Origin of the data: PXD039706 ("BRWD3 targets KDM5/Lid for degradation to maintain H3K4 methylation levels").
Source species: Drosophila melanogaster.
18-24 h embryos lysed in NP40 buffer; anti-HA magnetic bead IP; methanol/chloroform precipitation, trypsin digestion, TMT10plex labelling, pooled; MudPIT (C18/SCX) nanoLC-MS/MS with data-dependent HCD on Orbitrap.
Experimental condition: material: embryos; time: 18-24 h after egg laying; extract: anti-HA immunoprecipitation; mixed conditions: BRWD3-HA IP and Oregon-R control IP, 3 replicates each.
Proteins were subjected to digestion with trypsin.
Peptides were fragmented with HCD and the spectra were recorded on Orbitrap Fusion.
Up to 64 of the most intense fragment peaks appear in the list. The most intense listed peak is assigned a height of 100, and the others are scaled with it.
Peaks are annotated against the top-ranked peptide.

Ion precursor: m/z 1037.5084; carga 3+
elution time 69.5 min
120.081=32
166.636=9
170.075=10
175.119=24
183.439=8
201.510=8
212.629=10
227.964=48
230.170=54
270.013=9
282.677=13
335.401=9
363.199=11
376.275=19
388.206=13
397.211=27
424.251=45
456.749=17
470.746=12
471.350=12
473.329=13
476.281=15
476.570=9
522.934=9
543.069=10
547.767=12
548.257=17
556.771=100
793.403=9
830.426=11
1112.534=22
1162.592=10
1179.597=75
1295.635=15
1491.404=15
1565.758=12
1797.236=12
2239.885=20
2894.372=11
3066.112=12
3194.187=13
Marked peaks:
120.081 → F immonium
175.119 → y1
212.629 → b1 2+
230.170 → whole tag
363.199 → y3
388.206 → b5-H2O 2+
397.211 → b5 2+
424.251 → b1
470.746 → b6 2+
476.281 → y4
547.767 → b8-H2O 2+
548.257 → b8-NH3 2+
556.771 → b8 2+
1112.534 → b8
1179.597 → y10
What it could be: {"[TMT6plex]-H[Carbamidomethyl]PASNFGDVSTFGNVDPTNEYVISTR": "low, 40%"}
Measured neutral mass: 3109.503 Da